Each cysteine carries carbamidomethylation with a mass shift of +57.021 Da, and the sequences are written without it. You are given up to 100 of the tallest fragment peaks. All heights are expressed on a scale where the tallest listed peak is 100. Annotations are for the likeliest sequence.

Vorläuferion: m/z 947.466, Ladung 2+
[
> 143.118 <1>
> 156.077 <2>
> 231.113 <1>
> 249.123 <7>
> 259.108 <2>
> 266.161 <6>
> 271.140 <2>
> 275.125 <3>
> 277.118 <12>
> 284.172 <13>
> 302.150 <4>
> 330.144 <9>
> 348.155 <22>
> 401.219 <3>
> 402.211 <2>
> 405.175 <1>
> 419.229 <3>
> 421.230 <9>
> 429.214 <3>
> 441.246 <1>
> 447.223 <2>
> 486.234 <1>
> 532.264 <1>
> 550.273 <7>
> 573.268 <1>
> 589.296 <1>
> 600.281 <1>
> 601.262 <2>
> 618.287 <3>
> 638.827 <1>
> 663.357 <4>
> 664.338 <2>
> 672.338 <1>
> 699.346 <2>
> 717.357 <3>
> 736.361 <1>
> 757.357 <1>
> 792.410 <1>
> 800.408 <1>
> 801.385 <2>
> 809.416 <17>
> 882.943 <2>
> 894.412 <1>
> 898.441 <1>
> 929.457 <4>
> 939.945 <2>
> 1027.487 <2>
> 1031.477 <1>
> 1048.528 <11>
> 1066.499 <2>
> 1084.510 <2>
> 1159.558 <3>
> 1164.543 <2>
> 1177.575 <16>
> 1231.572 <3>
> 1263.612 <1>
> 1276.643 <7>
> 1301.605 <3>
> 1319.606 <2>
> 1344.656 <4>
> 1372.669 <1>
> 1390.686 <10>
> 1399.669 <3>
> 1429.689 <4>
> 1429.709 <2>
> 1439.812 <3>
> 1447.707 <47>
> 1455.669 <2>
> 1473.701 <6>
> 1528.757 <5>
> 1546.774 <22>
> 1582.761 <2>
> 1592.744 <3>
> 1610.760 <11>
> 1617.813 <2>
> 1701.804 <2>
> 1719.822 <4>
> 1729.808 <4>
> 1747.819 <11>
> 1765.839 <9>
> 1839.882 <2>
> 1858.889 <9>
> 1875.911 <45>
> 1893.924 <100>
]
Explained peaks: y2+ = 284.172 | y3+ = 421.230 | y4+ = 550.273 | y5+ = 663.357 | y8+ = 1048.528 | y9+ = 1177.575 | y9++ = 589.296 | y10+ = 1276.643 | y10++ = 638.827 | y11+ = 1390.686 | y12+ = 1447.707 | y13+ = 1546.774 | y14+ = 1617.813 | y14++ = 809.416 | y15++ = 882.943 | b2+ = 277.118 | b3+ = 348.155 | b4+ = 447.223 | b6+ = 618.287 | b7+ = 717.357 | b10+ = 1084.510 | b11+ = 1231.572 | b12+ = 1344.656 | b13+ = 1473.701 | b14+ = 1610.760 | b15+ = 1747.819 | y2-H2O+ = 266.161 | y4-H2O+ = 532.264 | y6-H2O+ = 792.410 | y9-H2O+ = 1159.558 | y11-H2O+ = 1372.669 | y12-H2O+ = 1429.689 | y13-H2O+ = 1528.757 | y14-H2O++ = 800.408 | b2-H2O+ = 259.108 | b3-H2O+ = 330.144 | b4-H2O+ = 429.214 | b5-H2O+ = 486.234 | b6-H2O+ = 600.281 | b6-NH3+ = 601.262 | b7-H2O+ = 699.346 | b10-H2O+ = 1066.499 | b14-H2O+ = 1592.744 | b15-H2O+ = 1729.808 | a2+ = 249.123 | a4+ = 419.229 | a14+ = 1582.761 | a15+ = 1719.822 | p+ = 1893.924 | internal VGN = 271.140 | internal HH = 275.125
Candidate sequences:
#1 EFAVGNVETHFIEHHK, probability 99%
Monoisotopic mass: 1892.9169 Da; Bond coverage: 14 of 15; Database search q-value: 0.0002; Precursor neutral mass: 1892.917 Da

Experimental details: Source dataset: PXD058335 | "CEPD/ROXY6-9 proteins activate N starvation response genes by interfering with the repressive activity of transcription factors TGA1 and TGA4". The sample comes from Arabidopsis thaliana. Sample conditions: strain: Col-0; material: root; treatment: biotin 150 µM, 1 h; extract: streptavidin pull-down of biotinylated proteins. Digest: trypsin. Source instrument: Q Exactive HF. Where isotope peaks gave a fragment's charge, it was converted to its singly charged m/z.